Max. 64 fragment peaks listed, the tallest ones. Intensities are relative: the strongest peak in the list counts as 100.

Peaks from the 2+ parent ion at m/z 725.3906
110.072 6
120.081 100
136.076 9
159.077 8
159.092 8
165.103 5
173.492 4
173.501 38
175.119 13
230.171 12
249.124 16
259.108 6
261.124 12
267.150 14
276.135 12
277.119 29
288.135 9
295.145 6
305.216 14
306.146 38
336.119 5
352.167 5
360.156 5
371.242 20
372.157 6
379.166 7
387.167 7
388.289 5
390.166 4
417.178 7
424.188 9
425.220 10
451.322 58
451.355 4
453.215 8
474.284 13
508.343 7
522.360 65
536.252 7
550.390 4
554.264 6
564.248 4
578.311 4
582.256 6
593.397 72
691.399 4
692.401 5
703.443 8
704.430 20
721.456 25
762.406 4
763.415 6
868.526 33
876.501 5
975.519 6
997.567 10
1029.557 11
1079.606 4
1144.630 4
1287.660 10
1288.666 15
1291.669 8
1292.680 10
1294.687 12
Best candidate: TGFFEFQAAK(+304.21)
Est. probability: 0.99
Modifications: a TMTpro tag on K10; Molecular formula: C63[13C]7H101N13[15N]2O18; Monoisotopic mass: 1448.7625 Da; Cleavages seen: 8 of 9; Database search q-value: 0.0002; Order not shown by the fragments: T1-G2
Fragment annotation: 120.081 imm(F) | 159.077 b2 | 249.124 int FE-CO | 259.108 int FE-H2O | 267.150 int FF-CO | 276.135 int FQ | 277.119 int FE | 288.135 b3-H2O | 295.145 int FF | 305.216 whole tag | 306.146 b3 | 352.167 int GFF | 424.188 int FFE | 425.220 a4 | 451.322 y1 | 453.215 b4 | 522.360 y2 | 554.264 a5 | 564.248 b5-H2O | 582.256 b5 | 593.397 y3 | 703.443 y4-H2O | 704.430 y4-NH3 | 721.456 y4 | 868.526 y5 | 997.567 y6 | 1144.630 y7

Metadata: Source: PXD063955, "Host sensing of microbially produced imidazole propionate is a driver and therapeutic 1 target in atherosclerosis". Species: Mus musculus. The enzyme used for digestion was trypsin. Instrument = Orbitrap Fusion; fragmentation = HCD.